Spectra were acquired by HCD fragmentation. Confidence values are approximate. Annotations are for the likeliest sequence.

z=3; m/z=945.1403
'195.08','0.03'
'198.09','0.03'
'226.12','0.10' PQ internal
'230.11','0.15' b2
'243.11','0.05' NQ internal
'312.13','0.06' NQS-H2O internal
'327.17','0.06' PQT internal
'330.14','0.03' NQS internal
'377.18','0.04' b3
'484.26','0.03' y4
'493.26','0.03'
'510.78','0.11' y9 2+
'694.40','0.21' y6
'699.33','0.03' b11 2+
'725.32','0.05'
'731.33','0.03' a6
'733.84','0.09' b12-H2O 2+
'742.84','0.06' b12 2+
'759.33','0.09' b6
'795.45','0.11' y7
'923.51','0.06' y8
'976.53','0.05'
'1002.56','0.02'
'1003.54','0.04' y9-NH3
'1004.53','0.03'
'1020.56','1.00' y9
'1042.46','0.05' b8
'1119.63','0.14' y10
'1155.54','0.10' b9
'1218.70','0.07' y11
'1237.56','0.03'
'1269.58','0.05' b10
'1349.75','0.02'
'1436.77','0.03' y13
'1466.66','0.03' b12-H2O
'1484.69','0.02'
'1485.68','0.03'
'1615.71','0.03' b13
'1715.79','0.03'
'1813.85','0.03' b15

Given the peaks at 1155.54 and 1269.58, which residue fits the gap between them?
gap=114.04; residue=asparagine (N); residue mass=114.04

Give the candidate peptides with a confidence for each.
TQFMNHPWINQSMVVPQTPLHTAR 0.99

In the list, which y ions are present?
y4, y6, y7, y8, y9, y10, y11 and y13.